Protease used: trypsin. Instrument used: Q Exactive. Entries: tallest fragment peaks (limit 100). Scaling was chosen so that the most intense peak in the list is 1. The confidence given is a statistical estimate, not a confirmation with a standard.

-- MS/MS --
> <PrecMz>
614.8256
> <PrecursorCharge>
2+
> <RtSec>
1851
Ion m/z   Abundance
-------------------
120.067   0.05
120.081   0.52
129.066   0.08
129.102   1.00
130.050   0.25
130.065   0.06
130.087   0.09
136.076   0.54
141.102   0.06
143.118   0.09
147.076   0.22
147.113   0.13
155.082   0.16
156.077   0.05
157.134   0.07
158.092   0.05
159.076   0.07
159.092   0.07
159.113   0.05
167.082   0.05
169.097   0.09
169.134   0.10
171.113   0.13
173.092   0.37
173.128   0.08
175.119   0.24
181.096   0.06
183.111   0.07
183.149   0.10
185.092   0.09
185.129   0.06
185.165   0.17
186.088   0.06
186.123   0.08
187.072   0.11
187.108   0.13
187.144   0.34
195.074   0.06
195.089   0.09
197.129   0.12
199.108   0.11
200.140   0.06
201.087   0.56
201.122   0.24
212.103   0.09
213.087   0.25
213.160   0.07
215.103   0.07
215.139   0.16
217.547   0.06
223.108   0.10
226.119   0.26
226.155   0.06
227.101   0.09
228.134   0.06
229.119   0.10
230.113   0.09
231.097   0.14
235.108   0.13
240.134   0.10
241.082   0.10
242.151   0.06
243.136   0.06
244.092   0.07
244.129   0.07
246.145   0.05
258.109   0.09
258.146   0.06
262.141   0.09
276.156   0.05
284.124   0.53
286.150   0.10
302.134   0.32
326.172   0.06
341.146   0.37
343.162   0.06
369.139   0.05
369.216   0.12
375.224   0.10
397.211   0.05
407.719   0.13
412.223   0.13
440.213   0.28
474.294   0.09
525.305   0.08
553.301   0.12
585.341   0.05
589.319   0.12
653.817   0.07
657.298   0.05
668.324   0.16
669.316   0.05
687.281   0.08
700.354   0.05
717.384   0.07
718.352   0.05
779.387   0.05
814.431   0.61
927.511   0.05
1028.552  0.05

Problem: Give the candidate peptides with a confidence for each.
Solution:
- AETLPQDVLDK (confidence 99%)

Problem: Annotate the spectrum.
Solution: 147.113 = y1 | 262.141 = y2 | 375.224 = y3 | 474.294 = y4 | 589.319 = y5 | 717.384 = y6 | 814.431 = y7 | 407.719 = y7^2 | 927.511 = y8 | 201.087 = b2 | 302.134 = b3 | 129.102 = y1-18 | 130.087 = y1-17 | 244.129 = y2-18 | 700.354 = y6-17 | 284.124 = b3-18 | 397.211 = b4-18 | 173.092 = a2 | 341.146 = int(PQD) | 343.162 = int(QDV) | 440.213 = int(PQDV) | 553.301 = int(PQDVL) | 668.324 = int(PQDVLD)

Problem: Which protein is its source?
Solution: Minor allergen Alt a 7 (AA0117_g8677, A0A4Q4NAE4, Alternaria alternata), residues 40 to 50 (not unique: other genes encoding it, 1).

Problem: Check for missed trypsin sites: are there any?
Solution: None present.